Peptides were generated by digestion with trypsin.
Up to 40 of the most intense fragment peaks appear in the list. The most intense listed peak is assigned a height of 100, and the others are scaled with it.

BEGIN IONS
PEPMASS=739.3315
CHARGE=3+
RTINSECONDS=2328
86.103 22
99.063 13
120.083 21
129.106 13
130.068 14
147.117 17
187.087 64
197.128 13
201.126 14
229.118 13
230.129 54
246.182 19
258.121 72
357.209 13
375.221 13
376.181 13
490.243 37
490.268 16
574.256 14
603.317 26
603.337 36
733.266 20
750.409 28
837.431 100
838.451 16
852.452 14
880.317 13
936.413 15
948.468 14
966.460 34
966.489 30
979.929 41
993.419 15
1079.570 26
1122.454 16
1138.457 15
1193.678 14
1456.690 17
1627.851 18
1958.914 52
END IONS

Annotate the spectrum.
246.18 -> y2 +VK, 375.22 -> y3 +E, 490.24 -> y4 +D, 603.34 -> y5 +L, 750.41 -> y6 +F, 837.43 -> y7 +S, 966.49 -> y8 +E, 1079.57 -> y9 +L, 1456.69 -> y12 +DDF, 936.41 -> y16++, 1958.91 -> y17 +S, 979.93 -> y17++, 258.12 -> b2 +AW, 357.21 -> y3-H2O, 948.47 -> y8-H2O, 230.13 -> a2, 201.13 -> LD-CO internal, 229.12 -> LD internal, 120.08 -> F immonium

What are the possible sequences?
AWSDDGKDDFLESFLDEVK (99%)